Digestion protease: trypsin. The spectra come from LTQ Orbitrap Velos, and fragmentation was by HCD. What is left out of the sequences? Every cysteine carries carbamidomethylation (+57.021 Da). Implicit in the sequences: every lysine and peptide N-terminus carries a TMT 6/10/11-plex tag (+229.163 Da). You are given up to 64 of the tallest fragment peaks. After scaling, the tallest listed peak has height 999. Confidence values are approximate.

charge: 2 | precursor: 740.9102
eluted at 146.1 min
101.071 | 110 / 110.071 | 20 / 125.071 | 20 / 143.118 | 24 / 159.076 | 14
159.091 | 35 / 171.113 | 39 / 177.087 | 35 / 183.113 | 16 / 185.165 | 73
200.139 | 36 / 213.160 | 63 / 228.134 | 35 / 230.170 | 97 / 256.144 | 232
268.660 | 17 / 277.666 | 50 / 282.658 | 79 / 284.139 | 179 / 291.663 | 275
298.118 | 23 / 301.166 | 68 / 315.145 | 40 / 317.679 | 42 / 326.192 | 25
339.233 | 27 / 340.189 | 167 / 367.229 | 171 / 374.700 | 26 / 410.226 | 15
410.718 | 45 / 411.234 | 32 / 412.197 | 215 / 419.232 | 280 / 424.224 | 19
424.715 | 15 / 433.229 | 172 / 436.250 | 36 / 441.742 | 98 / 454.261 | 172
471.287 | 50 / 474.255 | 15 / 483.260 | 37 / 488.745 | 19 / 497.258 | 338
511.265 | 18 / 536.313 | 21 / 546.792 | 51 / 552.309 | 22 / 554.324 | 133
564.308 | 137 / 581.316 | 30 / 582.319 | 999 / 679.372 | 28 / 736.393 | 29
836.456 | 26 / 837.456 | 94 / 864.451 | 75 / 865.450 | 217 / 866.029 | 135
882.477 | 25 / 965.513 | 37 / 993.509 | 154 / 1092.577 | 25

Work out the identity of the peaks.
y2 +AS at 177.087; b1 +H at 367.229; b2 +S at 454.261; b3 +Q at 582.319; b4 +P at 679.372; b5 +W at 865.450; b5^2 at 433.229; b6 +Q at 993.509; b6^2 at 497.258; b7 +V at 1092.577; b7^2 at 546.792; y2-H2O at 159.076; y8-NH3 at 882.477; b2-H2O at 436.250; b3-H2O at 564.308; b5-H2O^2 at 424.224; b5-NH3^2 at 424.715; b6-NH3^2 at 488.745; a1 at 339.233; a3 at 554.324; a5 at 837.456; a6 at 965.513; internal VA-CO at 143.118; internal VA at 171.113; internal VL-CO at 185.165; internal QV-CO at 200.139; internal VL at 213.160; internal QV at 228.134; internal PW-CO at 256.144; internal PW at 284.139; internal WQ at 315.145; internal QPW at 412.197; internal PWQV at 511.265; Imm-Q at 101.071; Imm-H at 110.071; Imm-W at 159.091; whole tag at 230.170

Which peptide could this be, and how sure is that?
HSQPWQVLVAS [very strong, 99%]